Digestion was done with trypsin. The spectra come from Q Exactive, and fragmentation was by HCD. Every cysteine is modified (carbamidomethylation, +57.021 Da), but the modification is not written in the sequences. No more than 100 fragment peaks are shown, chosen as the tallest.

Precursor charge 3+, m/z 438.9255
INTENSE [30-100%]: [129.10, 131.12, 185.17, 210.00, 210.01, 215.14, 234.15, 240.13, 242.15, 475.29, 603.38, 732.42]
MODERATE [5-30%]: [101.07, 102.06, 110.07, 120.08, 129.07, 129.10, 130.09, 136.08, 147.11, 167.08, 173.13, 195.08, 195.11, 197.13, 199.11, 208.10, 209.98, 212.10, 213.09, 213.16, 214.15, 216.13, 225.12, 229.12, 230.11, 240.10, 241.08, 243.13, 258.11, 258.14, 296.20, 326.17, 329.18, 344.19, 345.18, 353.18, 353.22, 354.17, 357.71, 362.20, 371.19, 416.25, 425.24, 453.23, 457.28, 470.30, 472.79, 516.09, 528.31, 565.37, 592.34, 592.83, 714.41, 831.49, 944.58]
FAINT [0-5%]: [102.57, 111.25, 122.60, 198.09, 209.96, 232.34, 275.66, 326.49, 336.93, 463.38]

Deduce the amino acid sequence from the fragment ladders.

The precursor sits at m/z 438.9255 with charge 3+, so the neutral mass is 1313.755 Da.

y-ion ladder, read starting at the C-terminus, from H2O plus a proton (19.018):
y1 147.11: +128.09 = K
y2 234.15: +87.04 = S
y3 362.20: +128.05 = Q
y4 475.29: +113.09 = L/I
y5 603.38: +128.09 = K
y6 732.42: +129.04 = E
y7 831.49: +99.07 = V
y8 944.58: +113.09 = L/I
Gap between the last y ion and the whole peptide (MH+): 370.18 = an open gap

b series, N-terminal residue first, counted from a proton (1.007):
b2 242.15: +241.14 = a gap consistent with L/I + Q
b3 371.19: +129.04 = E

That gives <gap 241.14>ELVEKLQSK; these steps do not settle the rest. Mass does not tell L from I, so L stands for either.

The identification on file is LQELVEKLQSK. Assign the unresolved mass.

241.14 = LQ (calculated 241.143)
Total: 1313.755 Da calculated, 1313.755 Da from the precursor.

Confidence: secure
What each peak is: 129.10: y1-H2O, 234.15: y2, 242.15: b2, 475.29: y4, 732.42: y6, 603.38: y5, 225.12: b2-NH3, 345.18: y3-NH3, 592.83: y10-NH3++, 371.19: b3, 147.11: y1, 354.17: b3-NH3, 130.09: y1-NH3, 362.20: y3, 831.49: y7, 344.19: y3-H2O, 528.31: y9-H2O++, 216.13: y2-H2O, 102.06: immonium E, 714.41: y6-H2O, 101.07: immonium Q, 416.25: y7++, 592.34: y10-H2O++, 470.30: int LVEK, 353.18: b3-H2O, 457.28: y4-H2O, 357.71: y6-H2O++, 944.58: y8, 472.79: y8++, 214.15: a2, 329.18: int LQS